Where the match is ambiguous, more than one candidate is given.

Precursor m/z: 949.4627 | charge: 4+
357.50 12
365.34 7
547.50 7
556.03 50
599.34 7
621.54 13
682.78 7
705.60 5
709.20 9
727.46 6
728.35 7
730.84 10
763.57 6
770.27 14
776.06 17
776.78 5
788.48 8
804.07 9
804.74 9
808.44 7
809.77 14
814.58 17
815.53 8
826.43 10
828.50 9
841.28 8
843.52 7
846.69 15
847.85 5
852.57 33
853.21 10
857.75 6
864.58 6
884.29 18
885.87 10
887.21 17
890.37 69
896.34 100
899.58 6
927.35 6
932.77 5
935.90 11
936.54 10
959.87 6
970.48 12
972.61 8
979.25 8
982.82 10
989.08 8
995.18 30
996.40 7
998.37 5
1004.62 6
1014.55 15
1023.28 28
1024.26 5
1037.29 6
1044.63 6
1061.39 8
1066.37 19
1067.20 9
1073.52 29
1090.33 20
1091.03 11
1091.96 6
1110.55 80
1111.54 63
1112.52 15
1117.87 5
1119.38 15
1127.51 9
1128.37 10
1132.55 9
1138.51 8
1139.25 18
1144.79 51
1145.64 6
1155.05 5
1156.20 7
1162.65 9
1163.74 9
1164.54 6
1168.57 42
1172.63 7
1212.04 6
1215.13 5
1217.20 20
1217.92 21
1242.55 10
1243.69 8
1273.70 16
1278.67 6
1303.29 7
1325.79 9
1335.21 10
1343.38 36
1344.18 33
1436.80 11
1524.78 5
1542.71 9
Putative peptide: QMPVHYGSQDLHFVTISSPLATQM(ox)PQASGAAYAFK
Confidence: 0.75
Other contenders: QM(ox)PVHYGSQDLHFVTISSPLATQMPQASGAAYAFK (confidence 0.25)
The doubt is over which residue is modified.
Annotated peaks, assuming the first: 365.34 (y3), 599.34 (y5), 727.46 (y7), 814.58 (y8), 1110.55 (y11), 556.03 (y11^2), 884.29 (y17^2), 1128.37 (y22^2), 1014.55 (b18^2), 1155.05 (b21^2), 1343.38 (b24^2), 1066.37 (b30^3), 709.20 (b19^3 or y7-18), 1217.20 (b34^3 or y34-18^3), 815.53 (y8 iso1), 1111.54 (y11 iso1)

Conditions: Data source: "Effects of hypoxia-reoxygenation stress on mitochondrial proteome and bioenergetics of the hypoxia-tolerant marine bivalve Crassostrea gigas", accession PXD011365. Species sampled: Magallana gigas. Sample conditions: material: gill mitochondria; extract: phosphoprotein-enriched mitochondrial proteins. The protease used was trypsin. Fragments were measured at unit resolution, so match them within 0.5 m/z.